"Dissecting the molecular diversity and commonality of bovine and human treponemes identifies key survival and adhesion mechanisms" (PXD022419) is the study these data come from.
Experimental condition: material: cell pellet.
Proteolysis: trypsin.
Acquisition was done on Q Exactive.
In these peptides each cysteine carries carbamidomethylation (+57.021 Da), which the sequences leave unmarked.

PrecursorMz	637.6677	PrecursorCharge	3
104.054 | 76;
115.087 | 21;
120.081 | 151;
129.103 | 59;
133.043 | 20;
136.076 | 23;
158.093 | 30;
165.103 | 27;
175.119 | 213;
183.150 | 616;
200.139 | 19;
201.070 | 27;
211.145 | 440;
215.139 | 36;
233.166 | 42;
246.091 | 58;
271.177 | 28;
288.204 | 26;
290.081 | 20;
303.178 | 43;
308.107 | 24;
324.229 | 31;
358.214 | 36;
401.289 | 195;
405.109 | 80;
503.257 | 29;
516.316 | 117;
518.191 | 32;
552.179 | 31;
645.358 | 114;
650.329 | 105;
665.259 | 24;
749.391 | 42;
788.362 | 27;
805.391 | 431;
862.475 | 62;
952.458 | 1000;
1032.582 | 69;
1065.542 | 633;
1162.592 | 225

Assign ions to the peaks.
175.119 (y1) | 303.178 (y2) | 503.257 (y4) | 650.329 (y5) | 749.391 (y6) | 862.475 (y7) | 1032.582 (y9) | 246.091 (b2) | 1162.592 (b10) | 158.093 (y1-17) | 104.054 (immonium M) | 120.081 (immonium F) | 136.076 (immonium Y)

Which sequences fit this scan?
- MNINDYKGILVFAEQR, probability 0.99
Likely interfering peptide: LPLFCEDLIR, charge 2, m/z 638.34; its peaks: 211.145 (b2) | 288.204 (y2) | 324.229 (b3) | 401.289 (y3) | 516.316 (y4) | 645.358 (y5) | 805.391 (y6) | 952.458 (y7) | 1065.542 (y8)